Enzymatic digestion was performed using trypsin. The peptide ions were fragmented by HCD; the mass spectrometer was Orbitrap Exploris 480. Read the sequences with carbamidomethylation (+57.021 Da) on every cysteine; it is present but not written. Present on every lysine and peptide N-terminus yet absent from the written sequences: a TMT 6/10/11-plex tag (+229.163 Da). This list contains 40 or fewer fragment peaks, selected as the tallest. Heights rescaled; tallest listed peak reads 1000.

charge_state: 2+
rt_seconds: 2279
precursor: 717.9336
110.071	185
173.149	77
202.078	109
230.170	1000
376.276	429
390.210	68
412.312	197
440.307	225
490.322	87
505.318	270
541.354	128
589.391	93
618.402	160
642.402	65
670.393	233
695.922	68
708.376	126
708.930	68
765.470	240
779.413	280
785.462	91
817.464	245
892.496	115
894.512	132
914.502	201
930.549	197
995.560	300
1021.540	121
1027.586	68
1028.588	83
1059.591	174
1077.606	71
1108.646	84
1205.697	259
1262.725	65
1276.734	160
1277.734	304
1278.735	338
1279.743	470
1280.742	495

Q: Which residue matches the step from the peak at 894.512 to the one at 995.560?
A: Observed 101.048, residue mass 101.048, matched to threonine (T).

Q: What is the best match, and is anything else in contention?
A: PITEFIEK
P(correct): 99%

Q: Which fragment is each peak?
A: 230.17 is tag ion, 376.28 is y1, 412.31 is a2, 440.31 is b2, 505.32 is y2, 541.35 is b3, 618.40 is y3, 642.40 is a4, 670.39 is b4, 708.93 is parent-H2O²⁺, 765.47 is y4, 817.46 is b5, 894.51 is y5, 930.55 is b6, 995.56 is y6, 1059.59 is b7, 1108.65 is y7

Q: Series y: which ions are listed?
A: y1, y2, y3, y4, y5, y6 and y7.

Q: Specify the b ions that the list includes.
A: b2, b3, b4, b5, b6 and b7.

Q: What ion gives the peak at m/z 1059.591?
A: Ion b7 is the peak at m/z 1059.591: the first 7 residues (PITEFIE), charge 1+.

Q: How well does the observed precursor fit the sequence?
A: The expected m/z is 717.9341, making the error -0.6 ppm.